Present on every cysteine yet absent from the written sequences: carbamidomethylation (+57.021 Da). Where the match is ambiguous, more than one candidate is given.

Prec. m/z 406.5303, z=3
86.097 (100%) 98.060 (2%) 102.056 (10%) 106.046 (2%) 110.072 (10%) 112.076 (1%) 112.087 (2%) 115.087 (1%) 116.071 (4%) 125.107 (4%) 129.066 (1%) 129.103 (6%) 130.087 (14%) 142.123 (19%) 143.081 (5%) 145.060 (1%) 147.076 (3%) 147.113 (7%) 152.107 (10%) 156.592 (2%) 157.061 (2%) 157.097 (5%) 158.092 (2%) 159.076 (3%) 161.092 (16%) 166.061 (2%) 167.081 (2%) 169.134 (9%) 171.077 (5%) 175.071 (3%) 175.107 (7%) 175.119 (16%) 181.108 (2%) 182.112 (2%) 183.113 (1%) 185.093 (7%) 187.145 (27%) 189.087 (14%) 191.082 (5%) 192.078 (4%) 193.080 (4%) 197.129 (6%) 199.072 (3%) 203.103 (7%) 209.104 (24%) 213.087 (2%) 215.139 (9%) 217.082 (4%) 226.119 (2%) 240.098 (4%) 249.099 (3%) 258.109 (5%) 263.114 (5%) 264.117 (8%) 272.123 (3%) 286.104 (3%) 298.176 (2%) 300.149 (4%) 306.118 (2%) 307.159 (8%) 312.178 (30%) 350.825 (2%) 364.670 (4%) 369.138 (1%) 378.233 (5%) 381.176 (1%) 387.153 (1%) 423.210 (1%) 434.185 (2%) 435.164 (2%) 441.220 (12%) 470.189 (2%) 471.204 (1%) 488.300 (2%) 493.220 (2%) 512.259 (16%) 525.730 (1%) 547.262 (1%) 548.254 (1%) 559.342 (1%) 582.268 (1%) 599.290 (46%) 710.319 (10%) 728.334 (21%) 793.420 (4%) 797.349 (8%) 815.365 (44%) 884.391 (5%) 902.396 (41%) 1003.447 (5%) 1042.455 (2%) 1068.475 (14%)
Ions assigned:
175.12 → y1
312.18 → y2
156.59 → y2^2
441.22 → y3
512.26 → y4
599.29 → y5
300.15 → y5^2
728.33 → y6
364.67 → y6^2
815.37 → y7
902.40 → y8
1003.45 → y9
215.14 → b2
158.09 → y1-17
423.21 → y3-18
582.27 → y5-17
710.32 → y6-18
797.35 → y7-18
884.39 → y8-18
493.22 → y9-18^2
197.13 → b2-18
298.18 → b3-18
187.15 → a2
147.08 → internal-SS-28
157.06 → internal-SS-18
159.08 → internal-SA
161.09 → internal-TS-28
171.08 → internal-TS-18
175.07 → internal-SS
175.11 → internal-TT-28
185.09 → internal-TT-18
189.09 → internal-TS
199.07 → internal-SE-18
203.10 → internal-TT
217.08 → internal-SE
86.10 → immonium L/I
102.06 → immonium E
110.07 → immonium H
112.09 → immonium R-17
Peptide matches:
1) LTTSSESAEHR (99%)
Monoisotopic mass: 1216.5684 Da
Precursor mass error: +0.6 ppm
Intensity explained: 70%
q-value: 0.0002
From protein: D-3-phosphoglycerate dehydrogenase (serA1, A0ABY3YXS1)
Position in protein: 400-410
Neutral mass: 1216.569 Da
Order not fixed by the main ion series: L1-T2

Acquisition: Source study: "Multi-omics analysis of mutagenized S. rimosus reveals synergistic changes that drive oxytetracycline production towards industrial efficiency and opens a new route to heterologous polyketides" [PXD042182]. Sample origin: Streptomyces rimosus subsp. rimosus. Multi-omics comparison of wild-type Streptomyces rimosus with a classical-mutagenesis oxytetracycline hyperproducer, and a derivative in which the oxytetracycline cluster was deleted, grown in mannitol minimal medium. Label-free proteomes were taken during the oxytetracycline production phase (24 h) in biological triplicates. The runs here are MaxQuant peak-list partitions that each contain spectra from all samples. Conditions of this sample: material: cells. Enzymatic digestion was performed using trypsin. For these measurements the instrument was Q Exactive HF. Note that fragments of known charge are reported as if singly charged.